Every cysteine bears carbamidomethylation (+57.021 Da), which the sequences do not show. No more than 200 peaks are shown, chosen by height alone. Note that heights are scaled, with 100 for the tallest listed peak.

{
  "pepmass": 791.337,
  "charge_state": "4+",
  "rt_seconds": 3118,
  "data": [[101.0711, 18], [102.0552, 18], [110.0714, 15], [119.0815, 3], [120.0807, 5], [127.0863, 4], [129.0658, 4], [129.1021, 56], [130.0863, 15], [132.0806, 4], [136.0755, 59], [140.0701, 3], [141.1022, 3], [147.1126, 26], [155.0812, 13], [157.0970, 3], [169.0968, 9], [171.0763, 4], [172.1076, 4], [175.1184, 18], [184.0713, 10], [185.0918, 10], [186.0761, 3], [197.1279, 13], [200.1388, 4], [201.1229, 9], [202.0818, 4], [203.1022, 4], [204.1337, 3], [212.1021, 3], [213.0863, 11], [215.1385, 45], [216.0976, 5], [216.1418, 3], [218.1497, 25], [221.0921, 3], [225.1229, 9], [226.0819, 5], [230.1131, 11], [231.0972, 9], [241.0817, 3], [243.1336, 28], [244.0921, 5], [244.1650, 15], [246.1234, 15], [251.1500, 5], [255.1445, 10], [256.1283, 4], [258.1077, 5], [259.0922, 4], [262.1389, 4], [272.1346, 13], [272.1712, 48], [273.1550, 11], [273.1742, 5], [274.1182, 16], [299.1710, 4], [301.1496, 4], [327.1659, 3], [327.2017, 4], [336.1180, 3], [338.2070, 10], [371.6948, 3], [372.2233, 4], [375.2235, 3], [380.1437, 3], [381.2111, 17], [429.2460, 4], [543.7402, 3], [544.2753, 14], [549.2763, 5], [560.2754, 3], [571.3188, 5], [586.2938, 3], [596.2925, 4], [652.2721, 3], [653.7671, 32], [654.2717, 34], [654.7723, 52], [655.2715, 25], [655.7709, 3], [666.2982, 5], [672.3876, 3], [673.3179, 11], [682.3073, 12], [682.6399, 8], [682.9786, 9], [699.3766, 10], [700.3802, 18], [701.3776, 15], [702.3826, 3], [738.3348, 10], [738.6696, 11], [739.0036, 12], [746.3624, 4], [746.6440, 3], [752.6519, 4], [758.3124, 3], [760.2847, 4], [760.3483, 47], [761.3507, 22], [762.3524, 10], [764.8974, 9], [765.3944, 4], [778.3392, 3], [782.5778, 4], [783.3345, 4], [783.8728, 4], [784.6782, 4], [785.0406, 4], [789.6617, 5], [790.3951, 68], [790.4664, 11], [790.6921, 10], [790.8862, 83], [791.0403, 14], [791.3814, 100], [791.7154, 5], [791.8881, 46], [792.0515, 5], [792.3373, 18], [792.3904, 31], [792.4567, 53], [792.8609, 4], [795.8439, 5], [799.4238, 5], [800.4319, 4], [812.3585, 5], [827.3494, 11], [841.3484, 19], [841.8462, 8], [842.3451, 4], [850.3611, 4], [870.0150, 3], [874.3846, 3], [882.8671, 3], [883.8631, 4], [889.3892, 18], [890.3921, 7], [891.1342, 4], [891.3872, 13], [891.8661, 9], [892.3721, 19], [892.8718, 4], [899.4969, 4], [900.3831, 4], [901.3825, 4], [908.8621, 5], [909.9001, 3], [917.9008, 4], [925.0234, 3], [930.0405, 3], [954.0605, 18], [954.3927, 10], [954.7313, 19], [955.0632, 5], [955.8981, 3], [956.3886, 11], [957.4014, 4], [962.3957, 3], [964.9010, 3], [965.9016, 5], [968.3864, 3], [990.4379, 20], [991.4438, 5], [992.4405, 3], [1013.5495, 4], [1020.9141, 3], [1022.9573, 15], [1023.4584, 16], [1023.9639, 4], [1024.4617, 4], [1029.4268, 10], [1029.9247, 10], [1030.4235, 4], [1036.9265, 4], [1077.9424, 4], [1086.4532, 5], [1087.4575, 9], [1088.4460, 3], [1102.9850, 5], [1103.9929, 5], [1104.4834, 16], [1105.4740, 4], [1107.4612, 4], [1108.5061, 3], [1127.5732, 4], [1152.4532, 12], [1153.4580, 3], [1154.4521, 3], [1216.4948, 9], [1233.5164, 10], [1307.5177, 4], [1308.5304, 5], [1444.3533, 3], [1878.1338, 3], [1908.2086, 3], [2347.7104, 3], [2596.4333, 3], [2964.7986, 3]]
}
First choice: ELLEEMHGEREEGCTQENTESEYYAK as its M+1 isotope
Posterior probability: 90%
PTMs: only the fixed ones; Chemical formula: C130H197N35O53S2; Explained intensity: 36%; Backbone bonds with an ion: 12 of 25; Source protein: Transforming growth factor beta-3 proprotein (TGFB3, P10600); Position in protein: 78-103
Fragment annotation: 101.0711 = immonium Q | 102.0552 = a1+ | 110.0714 = immonium H | 129.1021 = y1-H2O+ | 130.0863 = y1-NH3+ | 136.0755 = immonium Y | 147.1126 = y1+ | 200.1388 = y2-H2O+ | 201.1229 = y2-NH3+ | 203.1022 = internal TE-CO | 212.1021 = internal TQ-H2O | 213.0863 = internal TE-H2O | 215.1385 = a2+ | 216.0976 = internal NT | 216.1418 = a2+ M+1 | 218.1497 = y2+ | 225.1229 = b2-H2O+ | 226.0819 = internal EN-H2O | 230.1131 = internal TQ | 231.0972 = internal TE | 241.0817 = internal EE-H2O | 243.1336 = b2+ | 244.0921 = internal EN | 258.1077 = internal QE | 259.0922 = internal EE | 338.2070 = b3-H2O+ | 380.1437 = internal SEY | 381.2111 = y3+ | 543.7402 = y9-H2O++ | 544.2753 = y4+ | 596.2925 = b5-H2O+ | 673.3179 = y5+ | 758.3124 = b19+++ | 760.3483 = y6+ | 761.3507 = y6+ M+1 | 762.3524 = y6+ M+2 | 841.3484 = b14-H2O++ | 841.8462 = b14-H2O++ M+1 | 842.3451 = b14-H2O++ M+2 | 850.3611 = b14++ | 889.3892 = y7+ | 890.3921 = y7+ M+1 | 891.8661 = b15-H2O++ | 892.3721 = b15-NH3++ | 892.8718 = b15-NH3++ M+1 | 955.8981 = b16-H2O++ | 956.3886 = b16-NH3++ | 964.9010 = b16++ | 990.4379 = y8+ | 991.4438 = y8+ M+1 | 992.4405 = y8+ M+2 | 1020.9141 = b17-NH3++ | 1029.4268 = b17++ | 1029.9247 = b17++ M+1 | 1030.4235 = b17++ M+2 | 1077.9424 = b18-NH3++ | 1086.4532 = b18++ | 1087.4575 = y9-NH3+ | 1104.4834 = y9+ | 1216.4948 = y10-NH3+ | 1233.5164 = y10+

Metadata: Sampled organism(s): Homo sapiens. The proteins were cleaved with trypsin. Fragment ions were generated by HCD.